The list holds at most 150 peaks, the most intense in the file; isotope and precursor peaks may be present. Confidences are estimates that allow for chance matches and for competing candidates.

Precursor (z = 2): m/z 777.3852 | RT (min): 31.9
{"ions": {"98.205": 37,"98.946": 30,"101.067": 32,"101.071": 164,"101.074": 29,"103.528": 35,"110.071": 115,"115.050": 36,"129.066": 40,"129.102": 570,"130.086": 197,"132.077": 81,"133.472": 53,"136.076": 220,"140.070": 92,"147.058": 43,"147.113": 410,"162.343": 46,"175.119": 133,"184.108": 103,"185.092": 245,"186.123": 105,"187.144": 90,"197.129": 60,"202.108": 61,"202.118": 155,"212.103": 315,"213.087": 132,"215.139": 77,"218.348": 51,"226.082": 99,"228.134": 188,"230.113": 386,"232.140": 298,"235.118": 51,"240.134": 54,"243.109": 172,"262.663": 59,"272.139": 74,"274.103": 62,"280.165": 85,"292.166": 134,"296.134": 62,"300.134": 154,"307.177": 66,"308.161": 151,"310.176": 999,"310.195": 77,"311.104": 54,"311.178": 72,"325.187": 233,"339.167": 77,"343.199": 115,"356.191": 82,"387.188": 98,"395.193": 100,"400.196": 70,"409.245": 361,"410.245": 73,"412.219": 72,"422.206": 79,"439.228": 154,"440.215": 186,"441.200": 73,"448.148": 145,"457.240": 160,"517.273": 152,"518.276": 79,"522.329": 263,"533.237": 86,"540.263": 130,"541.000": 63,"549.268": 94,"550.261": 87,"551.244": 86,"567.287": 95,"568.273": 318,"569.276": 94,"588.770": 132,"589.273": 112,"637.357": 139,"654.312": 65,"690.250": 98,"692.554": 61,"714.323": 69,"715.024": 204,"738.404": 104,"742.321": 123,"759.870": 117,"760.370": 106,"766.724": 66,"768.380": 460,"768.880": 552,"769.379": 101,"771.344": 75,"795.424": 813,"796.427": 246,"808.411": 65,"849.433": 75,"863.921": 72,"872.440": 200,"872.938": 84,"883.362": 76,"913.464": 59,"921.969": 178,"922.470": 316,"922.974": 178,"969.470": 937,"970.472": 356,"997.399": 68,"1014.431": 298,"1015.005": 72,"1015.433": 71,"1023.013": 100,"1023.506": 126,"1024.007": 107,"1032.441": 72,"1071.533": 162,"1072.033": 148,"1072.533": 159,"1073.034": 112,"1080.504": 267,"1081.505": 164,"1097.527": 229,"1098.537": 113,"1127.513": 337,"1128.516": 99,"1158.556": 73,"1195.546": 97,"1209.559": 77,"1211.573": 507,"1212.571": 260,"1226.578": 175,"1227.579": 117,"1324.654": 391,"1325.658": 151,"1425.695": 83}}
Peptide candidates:
1. QTLNQC[+71.0371]GTDIVYK, 90%
Modified residues: propionamide on C6 | Chemical formula: C66H108N18O23S | Calculated monoisotopic mass: 1552.7555 Da | Backbone bonds with an ion: 12 of 12 | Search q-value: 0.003 | Residues whose order the peaks leave open: none
Peak labels:
101.071,a1
129.102,y1-H2O
130.086,y1-NH3
136.076,Y immonium
147.113,y1
187.144,int. TL-CO
197.129,int. TL-H2O
202.118,a2
212.103,b2-H2O
213.087,b2-NH3
215.139,int. TL
228.134,int. LN
230.113,b2
243.109,int. NQ
274.103,int. GTD
292.166,y2-H2O
310.176,y2
311.178,y2 iso1
325.187,b3-H2O
343.199,b3
356.191,int. LNQ
387.188,int. GTDI
409.245,y3
410.245,y3 iso1
439.228,b4-H2O
440.215,b4-NH3
448.148,int. C[+71.0371]GTD
457.240,b4
522.329,y4
540.263,y9-H2O 2+
549.268,y9 2+
567.287,b5-H2O
568.273,b5-NH3
569.276,b5-NH3 iso1
637.357,y5
654.312,y11-NH3 2+
738.404,y6
742.321,b6-NH3
768.380,precursor-H2O 2+
768.880,precursor-H2O 2+ iso1
769.379,precursor-H2O 2+ iso2
795.424,y7
796.427,y7 iso1
969.470,y8
970.472,y8 iso1
1014.431,b9-H2O
1015.433,b9-H2O iso1
1032.441,b9
1080.504,y9-NH3
1081.505,y9-NH3 iso1
1097.527,y9
1098.537,y9 iso1
1127.513,b10-H2O
1128.516,b10-H2O iso1
1211.573,y10
1212.571,y10 iso1
1226.578,b11-H2O
1227.579,b11-H2O iso1
1324.654,y11
1325.658,y11 iso1
1425.695,y12

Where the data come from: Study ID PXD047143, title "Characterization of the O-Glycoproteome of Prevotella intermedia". Source species: Prevotella intermedia ATCC 25611 = DSM 20706. Enzyme used for proteolysis: trypsin. Note that the instrument was Orbitrap Fusion Lumos.